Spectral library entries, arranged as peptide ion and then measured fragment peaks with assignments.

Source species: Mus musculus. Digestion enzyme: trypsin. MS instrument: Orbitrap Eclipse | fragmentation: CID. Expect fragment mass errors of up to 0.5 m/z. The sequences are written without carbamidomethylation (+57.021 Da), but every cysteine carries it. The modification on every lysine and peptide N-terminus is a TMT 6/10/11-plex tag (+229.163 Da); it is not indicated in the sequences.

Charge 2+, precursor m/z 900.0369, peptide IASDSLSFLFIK
[343.20, 140] b1
[376.31, 343] y1
[489.35, 227] y2
[576.21, 159]
[616.39, 498] b4
[633.22, 416]
[634.35, 283]
[636.49, 309] y3
[703.35, 172] b5
[732.29, 210]
[733.42, 181]
[749.47, 206] y4
[769.03, 206]
[798.30, 170]
[801.96, 141]
[803.55, 231]
[812.65, 150]
[816.48, 281] b6
[818.50, 139]
[820.21, 179]
[823.66, 202]
[824.72, 181]
[835.87, 250]
[843.53, 302]
[845.71, 156]
[847.80, 142]
[850.54, 192]
[851.49, 172]
[853.66, 184]
[854.39, 165]
[856.12, 279]
[859.63, 266]
[864.02, 443]
[869.24, 339]
[872.99, 373]
[874.17, 156]
[876.96, 252]
[878.35, 279]
[879.25, 253]
[881.72, 1000]
[882.41, 427]
[883.06, 222]
[883.92, 142]
[885.32, 178]
[891.10, 381] prec-H2O^2+
[917.65, 461]
[983.56, 255] y6
[1019.55, 188]
[1020.41, 144]
[1032.95, 177]
[1049.22, 165]
[1050.67, 218] b8
[1148.57, 148]
[1163.66, 286] b9
[1165.49, 198]
[1166.49, 294]
[1183.70, 822] y8
[1310.68, 299] b10
[1341.65, 230]
[1385.84, 261] y10
[1423.84, 231] b11
[1456.92, 318] y11
[1642.98, 239]
[1644.01, 201]
Chance of being right: 0.99

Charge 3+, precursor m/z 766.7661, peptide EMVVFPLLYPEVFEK
[326.19, 52]
[376.32, 150] y1
[458.23, 26]
[459.25, 30]
[466.85, 108] b6^2+
[480.34, 40]
[487.29, 29] y2-H2O
[489.41, 604] y6^2+
[490.74, 36]
[505.36, 175] y2
[506.44, 33] y2 isotope
[509.44, 36]
[523.40, 241] b7^2+
[570.91, 208] y7^2+ or b8-H2O^2+
[578.98, 30]
[579.97, 1000] b8^2+
[602.29, 46]
[627.38, 72] y8^2+
[634.38, 36] y3-H2O
[652.40, 345] y3
[653.56, 68] y3 isotope
[660.67, 43]
[661.57, 668] b9^2+
[666.78, 27]
[680.24, 27]
[688.37, 82] b4
[709.69, 32]
[720.66, 26]
[722.45, 50]
[723.45, 31]
[726.39, 38]
[730.85, 69]
[732.20, 51]
[733.07, 45]
[734.45, 27] y4-NH3
[739.24, 42]
[744.91, 29]
[748.78, 232]
[751.42, 87] y4
[784.74, 80]
[809.81, 30]
[823.82, 240] b12^2+
[824.48, 150]
[835.47, 163] b5
[836.50, 59] b5 isotope
[880.45, 36] y5
[895.73, 27]
[897.39, 74]
[898.11, 91]
[920.43, 85]
[959.43, 34]
[960.56, 30]
[962.13, 70]
[976.55, 47]
[977.54, 723] y6
[978.61, 237] y6 isotope
[1045.60, 124] b7
[1046.49, 37] b7 isotope
[1140.64, 122] y7
[1141.74, 65] y7 isotope
[1158.71, 207] b8
[1159.75, 84] b8 isotope
[1321.84, 406] b9
[1322.86, 175] b9 isotope
Chance of being right: 0.99

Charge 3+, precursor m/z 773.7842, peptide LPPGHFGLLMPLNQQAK
[329.25, 32]
[376.34, 27] y1
[430.30, 38] y2-NH3
[447.39, 24] y2
[468.65, 47]
[515.04, 56]
[525.19, 145] b8^2+
[544.27, 27]
[550.60, 86]
[581.77, 302] b9^2+
[601.01, 212]
[601.88, 36]
[626.46, 27]
[633.15, 24]
[635.66, 148]
[644.63, 42]
[647.31, 216] b10^2+
[664.17, 438]
[673.37, 71]
[686.35, 24]
[687.42, 27]
[703.45, 24] y4
[705.58, 27]
[714.61, 982]
[715.23, 223]
[716.26, 24]
[723.61, 74]
[725.35, 26]
[731.29, 23]
[738.36, 36]
[741.74, 33]
[743.17, 473] b12-H2O^2+
[744.42, 31]
[747.43, 38]
[750.56, 53]
[751.43, 242]
[752.47, 52]
[755.79, 39]
[756.45, 373]
[762.60, 24]
[765.29, 1000]
[766.71, 26]
[817.66, 24] y5
[873.50, 59]
[874.46, 31]
[937.60, 24]
[974.08, 28]
[986.54, 41]
[987.52, 39]
[989.45, 24]
[1027.62, 135] y7
[1028.70, 135]
[1029.65, 38]
[1098.61, 32]
[1099.66, 85]
[1100.62, 87]
[1158.74, 24] y8
[1159.66, 29]
[1200.68, 33]
[1201.70, 62]
[1288.76, 33]
[1293.73, 29]
[1344.84, 26]
[1345.79, 106]
Chance of being right: 0.99

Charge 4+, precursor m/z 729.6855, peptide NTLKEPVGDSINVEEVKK
[376.24, 26] y1
[416.90, 61]
[444.26, 21]
[458.37, 40]
[472.63, 26]
[481.37, 56]
[508.88, 40]
[516.97, 56]
[522.88, 226] b5^2+
[545.91, 34]
[571.31, 35]
[584.40, 43]
[595.33, 29]
[596.01, 20]
[607.04, 59]
[616.39, 66]
[620.93, 129] b7^2+
[624.87, 28]
[649.29, 34]
[652.17, 52]
[652.95, 21]
[657.74, 20]
[675.05, 23]
[690.37, 30]
[691.03, 30]
[697.33, 19]
[698.56, 26]
[706.77, 249] b9^2+
[707.70, 37]
[709.07, 24]
[711.39, 26]
[714.23, 38]
[718.92, 39]
[741.71, 26]
[750.87, 22]
[752.59, 212] y9^2+
[769.35, 22]
[787.02, 33]
[793.20, 18]
[806.72, 28]
[807.32, 22]
[810.04, 26] y10^2+
[824.32, 22]
[824.85, 24]
[832.53, 25] y3
[838.59, 125] y11^2+
[847.65, 55]
[853.65, 45]
[858.32, 69]
[864.29, 82] b12^2+
[887.97, 22] y12^2+
[896.30, 99]
[913.26, 25]
[914.42, 167]
[915.44, 47]
[920.53, 1000]
[921.70, 27]
[922.16, 26]
[936.71, 259] y13^2+
[977.97, 44]
[978.50, 24]
[1042.57, 22] b15^2+
[1044.59, 22] b5
[1303.90, 33] y7
Chance of being right: 0.99

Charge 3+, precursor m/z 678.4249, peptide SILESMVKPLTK
[230.23, 128]
[376.27, 228] y1
[430.41, 65] b2
[475.53, 43]
[477.34, 86] y2
[489.40, 68]
[523.19, 232]
[526.44, 51]
[543.35, 104] b3
[558.70, 60]
[564.17, 52]
[572.67, 90] y6^2+
[590.44, 67] y3
[598.43, 131]
[607.16, 51]
[607.83, 81]
[615.48, 61]
[620.73, 64]
[626.35, 43]
[635.17, 58]
[637.80, 91] y7^2+
[643.12, 482]
[646.64, 77]
[648.29, 43]
[651.81, 59]
[656.14, 55]
[656.88, 62]
[657.68, 42]
[658.66, 69]
[659.67, 138]
[660.58, 447]
[662.64, 197]
[664.09, 335]
[666.57, 71]
[667.57, 79]
[669.52, 131] y4-H2O
[672.64, 151]
[687.47, 376] y4
[688.40, 115] y4 isotope
[696.89, 50]
[708.43, 47]
[723.70, 57]
[746.48, 80]
[756.35, 43]
[759.33, 70]
[778.83, 48]
[792.25, 57]
[793.44, 42]
[802.29, 66]
[802.84, 104] y10^2+
[829.98, 172] b11^2+
[859.19, 105] y11^2+
[890.45, 63] b6
[902.44, 89]
[903.15, 154]
[929.94, 54]
[930.78, 42]
[931.48, 49]
[939.15, 1000]
[940.27, 623]
[989.52, 103] b7
[990.45, 63] b7 isotope
[1006.44, 59]
[1007.47, 57]
Chance of being right: 0.99

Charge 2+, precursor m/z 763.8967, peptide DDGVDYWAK
[230.23, 90]
[343.14, 62]
[345.22, 64] b1
[376.30, 78] y1
[460.29, 170] b2
[476.13, 65]
[490.20, 48]
[592.86, 219]
[616.30, 55] b4
[633.64, 102] y3
[648.56, 110]
[649.36, 1000]
[663.46, 93]
[672.38, 52]
[683.09, 55]
[683.95, 68]
[690.83, 50]
[697.34, 51]
[702.07, 76]
[714.33, 64]
[715.01, 58]
[717.89, 50]
[719.01, 113]
[721.50, 227]
[722.38, 58]
[727.66, 61]
[728.76, 99]
[731.15, 331] b5
[731.75, 563]
[732.34, 704]
[733.06, 133]
[733.66, 65]
[737.28, 63]
[740.71, 75]
[741.73, 99]
[742.51, 180]
[743.21, 298]
[744.48, 70]
[745.89, 354]
[747.17, 71]
[749.39, 157]
[750.81, 67]
[754.60, 139]
[755.40, 297]
[781.72, 110]
[796.47, 399] y4
[831.04, 49]
[855.09, 48]
[893.05, 69]
[911.55, 93] y5
[1036.47, 61]
[1050.46, 56] y7-NH3
[1051.54, 56]
[1067.62, 266] y7
[1080.49, 48] b7
[1151.56, 60] b8
[1183.65, 54]
[1184.79, 192]
[1297.90, 517]
[1298.72, 47]
[1369.82, 90]
[1370.68, 90]
[1371.81, 101]
[1372.77, 53]
Chance of being right: 0.99